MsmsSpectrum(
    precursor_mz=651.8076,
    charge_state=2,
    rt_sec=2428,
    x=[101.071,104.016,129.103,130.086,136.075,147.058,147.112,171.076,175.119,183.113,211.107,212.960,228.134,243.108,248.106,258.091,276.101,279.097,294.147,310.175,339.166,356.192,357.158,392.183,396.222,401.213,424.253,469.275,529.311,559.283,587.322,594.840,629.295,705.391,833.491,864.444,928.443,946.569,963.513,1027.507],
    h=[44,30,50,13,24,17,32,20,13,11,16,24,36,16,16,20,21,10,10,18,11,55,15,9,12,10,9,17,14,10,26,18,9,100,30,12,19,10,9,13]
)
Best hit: C[Propionamide]TVGEITYAM[Oxidation]K - secure
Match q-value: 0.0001; From protein: Methylmalonyl-CoA mutase, mitochondrial (MMUT, Q9GK13); Residues: 560-570; Residues the ladder does not order: C1-T2, G4-I6, T7-A9
Ion assignments:
ion	m/z
y1-18	129.103
y1-17	130.086
imm Y	136.075
a1	147.058
y1	147.112
a2	248.106
b2-18	258.091
b2	276.101
y2	294.147
b3-18	357.158
y5	629.295
y8-64	864.444
y8	928.443
y9-64	963.513
y9	1027.507

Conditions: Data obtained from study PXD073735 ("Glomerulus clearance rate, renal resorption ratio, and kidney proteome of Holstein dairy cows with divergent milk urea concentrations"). The origin of the sample is Bos taurus. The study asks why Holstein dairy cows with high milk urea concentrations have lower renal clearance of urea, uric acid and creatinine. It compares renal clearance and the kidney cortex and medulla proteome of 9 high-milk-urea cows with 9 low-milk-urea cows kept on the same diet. Sample conditions: strain: German Holstein; material: kidney cortex and medulla; medium: total mixed ration, 15% crude protein. Protein cleavage by trypsin. The instrument was Q Exactive HF.